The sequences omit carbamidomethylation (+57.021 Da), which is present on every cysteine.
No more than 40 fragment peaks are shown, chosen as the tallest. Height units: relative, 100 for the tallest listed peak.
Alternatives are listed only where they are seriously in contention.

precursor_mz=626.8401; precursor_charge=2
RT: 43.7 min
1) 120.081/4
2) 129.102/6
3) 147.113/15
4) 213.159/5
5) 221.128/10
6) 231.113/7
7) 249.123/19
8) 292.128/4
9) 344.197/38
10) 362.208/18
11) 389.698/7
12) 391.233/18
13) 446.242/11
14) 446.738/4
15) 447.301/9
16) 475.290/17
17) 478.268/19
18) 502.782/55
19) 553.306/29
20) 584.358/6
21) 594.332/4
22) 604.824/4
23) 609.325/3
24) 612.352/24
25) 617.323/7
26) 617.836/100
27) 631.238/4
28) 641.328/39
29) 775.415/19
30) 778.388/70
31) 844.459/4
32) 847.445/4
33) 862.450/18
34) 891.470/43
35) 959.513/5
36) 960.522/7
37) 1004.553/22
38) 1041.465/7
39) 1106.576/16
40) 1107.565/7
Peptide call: FTILHYSPFK (confidence 99%)
Modifications: none
Chemical formula: C63H89N13O14
Calculated monoisotopic mass: 1251.6652 Da
Intensity explained: 90%
Backbone bonds with an ion: 8 of 9
Stretches of unproven order: P8-F9
Peak labels: 147.113 y1; 391.233 y3; 478.268 y4; 641.328 y5; 778.388 y6; 389.698 y6++; 891.470 y7; 446.242 y7++; 1004.553 y8; 502.782 y8++; 553.306 y9++; 249.123 b2; 362.208 b3; 475.290 b4; 612.352 b5; 775.415 b6; 862.450 b7; 1106.576 b9; 129.102 y1-H2O; 231.113 b2-H2O; 344.197 b3-H2O; 594.332 b5-H2O; 221.128 a2; 584.358 a5; 617.836 parent-H2O++; 120.081 immonium F

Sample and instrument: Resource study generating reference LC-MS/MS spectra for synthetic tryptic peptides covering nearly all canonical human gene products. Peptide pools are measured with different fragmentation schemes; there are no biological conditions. Experimental condition: run type: standard. Fragmentation mode: HCD. Source: synthetic peptides.